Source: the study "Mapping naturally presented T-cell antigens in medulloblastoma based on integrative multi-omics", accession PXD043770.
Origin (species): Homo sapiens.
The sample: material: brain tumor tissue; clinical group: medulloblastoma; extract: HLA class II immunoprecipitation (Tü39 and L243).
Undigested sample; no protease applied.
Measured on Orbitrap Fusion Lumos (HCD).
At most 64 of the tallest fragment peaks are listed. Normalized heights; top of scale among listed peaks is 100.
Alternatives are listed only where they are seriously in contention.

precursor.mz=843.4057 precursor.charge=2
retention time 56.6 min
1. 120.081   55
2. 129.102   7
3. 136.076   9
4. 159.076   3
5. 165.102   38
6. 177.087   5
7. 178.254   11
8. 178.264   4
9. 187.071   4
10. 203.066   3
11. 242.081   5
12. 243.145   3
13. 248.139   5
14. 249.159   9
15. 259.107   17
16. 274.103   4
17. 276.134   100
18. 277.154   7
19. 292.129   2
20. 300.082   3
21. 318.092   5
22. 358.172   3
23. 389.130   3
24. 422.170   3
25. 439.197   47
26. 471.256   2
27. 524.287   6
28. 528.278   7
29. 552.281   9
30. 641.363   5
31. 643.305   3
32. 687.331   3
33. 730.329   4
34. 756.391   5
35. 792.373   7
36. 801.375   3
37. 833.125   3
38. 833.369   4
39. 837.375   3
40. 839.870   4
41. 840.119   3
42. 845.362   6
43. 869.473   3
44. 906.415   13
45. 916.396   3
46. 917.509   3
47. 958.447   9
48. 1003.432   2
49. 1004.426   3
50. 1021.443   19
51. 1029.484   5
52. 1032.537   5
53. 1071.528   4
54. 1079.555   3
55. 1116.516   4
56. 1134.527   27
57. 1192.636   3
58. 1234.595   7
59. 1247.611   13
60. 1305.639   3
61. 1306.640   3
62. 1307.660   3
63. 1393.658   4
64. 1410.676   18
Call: FQYIIDNKGIDSDAS [very high]
Modified residues: none
Calculated monoisotopic mass: 1684.7944 Da
Share of listed intensity explained: 72%
Organism: Homo sapiens
Peak annotations: 120.081 imm(F), 136.076 imm(Y), 159.076 y2-H2O, 177.087 y2, 187.071 internal DA, 203.066 internal DS, 243.145 internal NK, 248.139 a2, 249.159 internal YI-CO, 259.107 b2-NH3, 274.103 y3-H2O, 276.134 b2, 277.154 internal YI, 292.129 internal QY, 300.082 internal DSD-H2O, 318.092 internal DSD, 358.172 internal DNK, 389.130 internal DSDA, 422.170 b3-NH3, 439.197 b3, 471.256 internal IDNK, 524.287 a4, 552.281 b4, 792.373 y8, 906.415 y9, 1003.432 y10-H2O, 1021.443 y10, 1079.555 b9, 1116.516 y11-H2O, 1134.527 y11, 1192.636 b10, 1247.611 y12, 1307.660 b11, 1393.658 y13-NH3, 1410.676 y13